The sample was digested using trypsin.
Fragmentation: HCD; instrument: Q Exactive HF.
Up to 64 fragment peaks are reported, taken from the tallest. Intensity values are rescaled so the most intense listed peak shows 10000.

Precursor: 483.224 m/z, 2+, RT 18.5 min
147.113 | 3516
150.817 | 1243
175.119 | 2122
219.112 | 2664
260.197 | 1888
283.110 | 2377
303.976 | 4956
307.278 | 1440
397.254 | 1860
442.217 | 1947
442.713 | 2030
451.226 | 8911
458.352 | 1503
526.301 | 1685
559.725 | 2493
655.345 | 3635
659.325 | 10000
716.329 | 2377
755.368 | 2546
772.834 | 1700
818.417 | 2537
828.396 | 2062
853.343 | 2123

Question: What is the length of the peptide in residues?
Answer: A total of 7 residues.

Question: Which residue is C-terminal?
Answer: Lysine [K].

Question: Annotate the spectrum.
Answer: y1 = 147.113, y2 = 260.197, y3 = 397.254, y4 = 526.301, y5 = 655.345, y6 = 818.417, a2 = 283.110, precursor-64^2 = 451.226

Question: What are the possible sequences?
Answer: M(+15.99)YEEHLK
Estimated confidence: firm, 99%

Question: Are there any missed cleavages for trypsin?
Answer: Missed cleavages: none.

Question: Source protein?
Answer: Enhancer of rudimentary homolog (ERH, Q3SZC0), residues 35 to 41.